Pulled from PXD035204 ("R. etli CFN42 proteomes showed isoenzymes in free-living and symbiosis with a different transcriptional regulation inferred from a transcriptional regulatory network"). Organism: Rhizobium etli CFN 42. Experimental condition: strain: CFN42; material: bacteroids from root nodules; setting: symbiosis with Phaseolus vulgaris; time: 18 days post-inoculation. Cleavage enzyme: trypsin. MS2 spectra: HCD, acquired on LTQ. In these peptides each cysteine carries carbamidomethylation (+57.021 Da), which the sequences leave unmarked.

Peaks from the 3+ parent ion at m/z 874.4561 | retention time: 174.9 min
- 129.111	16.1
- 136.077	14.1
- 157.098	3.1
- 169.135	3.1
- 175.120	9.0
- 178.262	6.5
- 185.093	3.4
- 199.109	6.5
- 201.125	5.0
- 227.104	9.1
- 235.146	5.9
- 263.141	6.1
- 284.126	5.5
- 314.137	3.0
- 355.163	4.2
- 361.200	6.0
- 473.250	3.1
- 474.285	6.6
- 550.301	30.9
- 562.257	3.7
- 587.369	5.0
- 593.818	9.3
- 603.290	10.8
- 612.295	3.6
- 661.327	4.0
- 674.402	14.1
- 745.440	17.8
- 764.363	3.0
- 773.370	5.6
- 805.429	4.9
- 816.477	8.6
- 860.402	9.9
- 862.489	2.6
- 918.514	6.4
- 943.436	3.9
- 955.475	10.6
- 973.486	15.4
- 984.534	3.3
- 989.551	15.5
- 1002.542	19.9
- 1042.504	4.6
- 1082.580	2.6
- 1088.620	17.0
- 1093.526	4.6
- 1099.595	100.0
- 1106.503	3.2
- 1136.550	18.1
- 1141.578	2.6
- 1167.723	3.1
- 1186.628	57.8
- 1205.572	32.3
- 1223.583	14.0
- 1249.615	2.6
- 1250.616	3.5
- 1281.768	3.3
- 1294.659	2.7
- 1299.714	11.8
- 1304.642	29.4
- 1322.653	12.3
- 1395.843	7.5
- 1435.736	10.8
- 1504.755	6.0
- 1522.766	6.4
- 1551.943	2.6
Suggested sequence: VYMLEHSIYSVISPEGAASILWR (99%)
Mods: none
Molecular formula: C121H185N29O34S
Error: +4.0 ppm
Share of listed intensity explained: 81%
Bonds covered: 17 of 22
Source protein: Acetyl-coenzyme A carboxylase carboxyl transferase subunit alpha (accA, Q2K3L0)
Position in protein: 214-236
Protein's organism: Rhizobium etli
Residues whose order the peaks leave open: V1-Y2, M3-H6, E15-G16
Marked peaks:
ion	m/z
y10	1099.595
y11	1186.628
b10-H2O	1205.572
y10^2	550.301
b11-H2O	1304.642
y9	1002.542
b9	1136.550
y6	745.440
b8	973.486
imm. Y	136.077
y5	674.402
b10	1223.583
b11	1322.653
y12	1299.714
b12	1435.736
b10-H2O^2	603.290
b8-H2O	955.475
b7	860.402
y11^2	593.818
int. PE	227.104
y1	175.120
y7	816.477
y3	474.285
int. PE-CO	199.109
b13	1522.766
b2	263.141
b13-H2O	1504.755
y2	361.200
a2	235.146
b6	773.370
int. PEG	284.126
y4	587.369
int. SI	201.125
int. PEGA	355.163
b10^2	612.295
int. SP	185.093
y9-H2O	984.534
int. SP-CO	157.098
int. SPE	314.137
a11	1294.659